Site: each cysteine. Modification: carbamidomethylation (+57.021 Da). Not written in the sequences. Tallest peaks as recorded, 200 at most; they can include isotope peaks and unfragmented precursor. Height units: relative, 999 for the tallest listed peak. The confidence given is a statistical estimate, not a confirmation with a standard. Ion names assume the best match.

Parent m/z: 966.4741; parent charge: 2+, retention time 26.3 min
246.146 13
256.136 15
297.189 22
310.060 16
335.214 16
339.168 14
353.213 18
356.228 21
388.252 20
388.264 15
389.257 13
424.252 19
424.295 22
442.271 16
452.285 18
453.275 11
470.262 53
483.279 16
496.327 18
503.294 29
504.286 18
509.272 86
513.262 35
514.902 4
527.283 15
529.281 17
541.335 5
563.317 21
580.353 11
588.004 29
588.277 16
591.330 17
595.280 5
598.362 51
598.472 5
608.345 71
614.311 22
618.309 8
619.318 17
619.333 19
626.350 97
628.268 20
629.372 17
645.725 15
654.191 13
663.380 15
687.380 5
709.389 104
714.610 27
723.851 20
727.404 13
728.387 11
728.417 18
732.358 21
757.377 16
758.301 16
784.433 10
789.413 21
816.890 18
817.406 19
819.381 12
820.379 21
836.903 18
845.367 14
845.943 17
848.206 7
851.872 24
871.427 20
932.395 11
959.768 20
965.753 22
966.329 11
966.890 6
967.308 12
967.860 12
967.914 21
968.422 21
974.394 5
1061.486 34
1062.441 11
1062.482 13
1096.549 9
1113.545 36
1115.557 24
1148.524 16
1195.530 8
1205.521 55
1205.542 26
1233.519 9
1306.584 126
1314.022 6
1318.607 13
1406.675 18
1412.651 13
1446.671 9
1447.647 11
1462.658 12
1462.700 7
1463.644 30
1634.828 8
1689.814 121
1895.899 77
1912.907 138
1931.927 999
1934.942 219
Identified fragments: b(4)-H2O 339.17 | y(3) 388.25 | b(5) 470.26 | b(6)-H2O 509.27 | b(6) 527.28 | b(7)-H2O 608.35 | y(5) 618.31 | b(7) 626.35 | b(8)-H2O 709.39 | b(8) 727.40 | y(6) 732.36 | b(9) 784.43 | y(16)^2+ 816.89 | y(7) 819.38 | y(17)-NH3^2+ 836.90 | y(9) 1061.49 | y(9) isotope 1062.48 | b(12)-NH3 1096.55 | b(12) 1113.55 | y(10) 1148.52 | y(11) 1205.54 | y(12) 1306.58 | b(15)-NH3 1412.65 | y(14) 1462.66 | y(17) 1689.81 | precursor 1931.93
Putative peptide: ELGGIGVTGSNQSNDDLQK
Confidence: 0.99
Also possible: n/a
Formula: C78H130N24O33 | Precursor error: +5.4 ppm | Explained intensity: 54% | Protein match: Oxidoreductase, short-chain dehydrogenase/reductase family (BruAb1_0734, Q57E26) | Residues: 46-64 | Protein's organism: Brucella abortus | Measured neutral mass: 1930.934 Da | Order not shown by the fragments: E1-L2, G4-I5, N11-Q12, L17-K19

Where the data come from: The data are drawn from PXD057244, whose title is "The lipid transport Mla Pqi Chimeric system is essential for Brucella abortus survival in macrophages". The sample was sourced from Brucella abortus. Experimental condition: material: cell lysate; extract: Strep-tag affinity pull-down of MpcA (MagStrep XT beads). Proteins were proteolysed with trypsin. MS instrument: timsTOF Pro.